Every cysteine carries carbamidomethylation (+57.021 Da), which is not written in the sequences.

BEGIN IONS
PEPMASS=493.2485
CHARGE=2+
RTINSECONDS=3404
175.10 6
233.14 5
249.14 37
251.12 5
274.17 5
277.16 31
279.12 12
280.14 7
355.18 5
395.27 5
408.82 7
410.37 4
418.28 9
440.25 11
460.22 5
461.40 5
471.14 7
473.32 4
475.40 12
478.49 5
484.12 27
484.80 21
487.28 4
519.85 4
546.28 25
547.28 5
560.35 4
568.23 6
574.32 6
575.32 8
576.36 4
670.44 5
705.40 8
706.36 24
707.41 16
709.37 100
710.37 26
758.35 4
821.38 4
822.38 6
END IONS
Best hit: YLYGAWGR
Match confidence: near certain, 98%
Modified residues: none | Elemental formula: C48H64N12O11 | Mass error: +0.7 ppm | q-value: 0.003 | Protein match: Olfactomedin-4 (OLFM4, Q6UX06) | Protein positions: 269-276 | Species: Homo sapiens | Precursor neutral mass: 984.482 Da | Termini: one end was not made by the enzyme
Assignments: 175.10 -> y1 +R | 418.28 -> y3 +WG | 546.28 -> y5 +GA | 709.37 -> y6 +Y | 355.18 -> y6^2 | 822.38 -> y7 +L | 277.16 -> b2 +YL | 440.25 -> b3 +Y | 568.23 -> b5 +GA | 249.14 -> a2 | 484.12 -> prec-H2O^2 | 547.28 -> y5+i | 710.37 -> y6+i

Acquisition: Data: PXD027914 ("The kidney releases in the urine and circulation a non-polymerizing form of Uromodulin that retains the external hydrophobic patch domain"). Organism(s): Homo sapiens. Conditions of this sample: method: Orbitrap Fusion Lumos, trypsin digest, CID. Proteolysis: trypsin. Fragmentation mode: CID. Expect fragment mass errors of up to 0.5 m/z.